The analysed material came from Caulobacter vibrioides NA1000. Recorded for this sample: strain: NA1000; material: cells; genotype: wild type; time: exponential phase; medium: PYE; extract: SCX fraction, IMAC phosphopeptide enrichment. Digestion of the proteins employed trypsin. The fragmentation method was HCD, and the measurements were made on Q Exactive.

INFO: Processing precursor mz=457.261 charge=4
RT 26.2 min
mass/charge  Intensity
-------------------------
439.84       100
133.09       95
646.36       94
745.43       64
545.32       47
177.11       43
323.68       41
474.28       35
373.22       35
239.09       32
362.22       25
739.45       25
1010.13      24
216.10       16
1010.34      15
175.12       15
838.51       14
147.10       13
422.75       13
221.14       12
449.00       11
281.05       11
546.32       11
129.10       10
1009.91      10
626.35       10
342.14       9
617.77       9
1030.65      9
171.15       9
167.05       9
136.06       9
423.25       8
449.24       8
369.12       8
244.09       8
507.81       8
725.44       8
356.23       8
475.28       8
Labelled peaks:
m/z 175.12: y1
m/z 474.28: y4
m/z 545.32: y5
m/z 646.36: y6
m/z 323.68: y6(2+)
m/z 745.43: y7
m/z 373.22: y7(2+)
m/z 422.75: y8(2+)
m/z 507.81: y10(2+)
m/z 244.09: b2
m/z 216.10: a2
Possible identities:
- NELDRLAGLVVTANGKR, almost certain
Molecular formula: C77H136N26O25 | Monoisotopic mass: 1825.0170 Da | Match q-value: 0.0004 | Neutral mass: 1825.015 Da